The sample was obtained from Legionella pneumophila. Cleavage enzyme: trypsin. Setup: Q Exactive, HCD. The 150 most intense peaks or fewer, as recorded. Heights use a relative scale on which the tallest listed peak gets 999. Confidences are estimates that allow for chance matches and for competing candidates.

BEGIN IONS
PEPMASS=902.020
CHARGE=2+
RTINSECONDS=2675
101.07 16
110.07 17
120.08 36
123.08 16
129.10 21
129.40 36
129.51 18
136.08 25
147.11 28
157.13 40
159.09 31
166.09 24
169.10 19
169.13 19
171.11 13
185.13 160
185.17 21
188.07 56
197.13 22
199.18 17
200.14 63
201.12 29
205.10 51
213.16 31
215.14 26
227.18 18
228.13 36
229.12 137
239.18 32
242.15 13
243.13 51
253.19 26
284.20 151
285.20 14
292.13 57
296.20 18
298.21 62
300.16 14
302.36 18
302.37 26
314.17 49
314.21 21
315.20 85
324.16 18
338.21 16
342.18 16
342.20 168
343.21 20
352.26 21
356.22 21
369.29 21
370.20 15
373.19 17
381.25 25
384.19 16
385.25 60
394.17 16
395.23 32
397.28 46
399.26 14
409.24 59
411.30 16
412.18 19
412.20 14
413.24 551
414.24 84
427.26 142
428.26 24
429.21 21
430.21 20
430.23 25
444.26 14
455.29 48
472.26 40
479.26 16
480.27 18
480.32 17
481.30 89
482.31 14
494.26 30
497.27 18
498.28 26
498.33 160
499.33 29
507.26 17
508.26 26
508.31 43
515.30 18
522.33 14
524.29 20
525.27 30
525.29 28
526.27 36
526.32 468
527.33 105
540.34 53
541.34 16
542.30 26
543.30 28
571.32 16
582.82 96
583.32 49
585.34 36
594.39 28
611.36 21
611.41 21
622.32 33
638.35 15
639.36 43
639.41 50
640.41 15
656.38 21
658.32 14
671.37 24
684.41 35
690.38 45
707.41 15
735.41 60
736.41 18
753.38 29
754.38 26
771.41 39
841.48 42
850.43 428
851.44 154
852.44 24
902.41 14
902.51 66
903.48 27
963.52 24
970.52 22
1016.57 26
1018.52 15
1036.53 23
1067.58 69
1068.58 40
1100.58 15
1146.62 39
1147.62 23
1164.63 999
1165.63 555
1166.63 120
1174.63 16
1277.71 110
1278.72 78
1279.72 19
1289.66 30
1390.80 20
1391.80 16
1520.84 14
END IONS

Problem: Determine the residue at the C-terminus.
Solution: Lysine, written K.

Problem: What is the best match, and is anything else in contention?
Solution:
1) ALVEIIPPEGIQIDPAK (99%)

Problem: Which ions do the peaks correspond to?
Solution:
m/z 147.11: y1
m/z 315.20: y3
m/z 430.23: y4
m/z 671.37: y6
m/z 841.48: y8
m/z 970.52: y9
m/z 1067.58: y10
m/z 1164.63: y11
m/z 582.82: y11(2+)
m/z 1277.71: y12
m/z 639.36: y12(2+)
m/z 1390.80: y13
m/z 185.13: b2
m/z 284.20: b3
m/z 413.24: b4
m/z 526.32: b5
m/z 639.41: b6
m/z 129.10: y1-H2O
m/z 200.14: y2-H2O
m/z 201.12: y2-NH3
m/z 525.29: y10-H2O(2+)
m/z 1146.62: y11-H2O
m/z 395.23: b4-H2O
m/z 508.31: b5-H2O
m/z 157.13: a2
m/z 385.25: a4
m/z 498.33: a5
m/z 611.41: a6
m/z 169.10: int(PA)
m/z 171.11: int(GI)
m/z 185.17: int(LV-CO)
m/z 199.18: int(II-CO)
m/z 213.16: int(LV)
m/z 215.14: int(EI-CO)
m/z 227.18: int(II)
m/z 229.12: int(VE)
m/z 242.15: int(IQ)
m/z 243.13: int(EI)
m/z 300.16: int(EGI)
m/z 324.16: int(PPE)
m/z 338.21: int(EII-H2O)
m/z 342.20: int(LVE)
m/z 356.22: int(EII)
m/z 455.29: int(LVEI)
m/z 494.26: int(PPEGI)
m/z 525.27: int(PEGIQ)
m/z 622.32: int(PPEGIQ)
m/z 638.35: int(PEGIQI)
m/z 101.07: immonium Q
m/z 285.20: b3 isotope
m/z 343.21: int(LVE) isotope
m/z 414.24: b4 isotope
m/z 499.33: a5 isotope
m/z 527.33: b5 isotope
m/z 583.32: y11(2+) isotope
m/z 640.41: b6 isotope
m/z 1068.58: y10 isotope
m/z 1147.62: y11-H2O isotope
m/z 1165.63: y11 isotope
m/z 1166.63: y11 2nd isotope
m/z 1278.72: y12 isotope
m/z 1279.72: y12 2nd isotope
m/z 1391.80: y13 isotope

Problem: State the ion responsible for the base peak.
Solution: m/z: 1164.63 | Ion: y11 | Description: the last 11 residues (PPEGIQIDPAK), charge 1+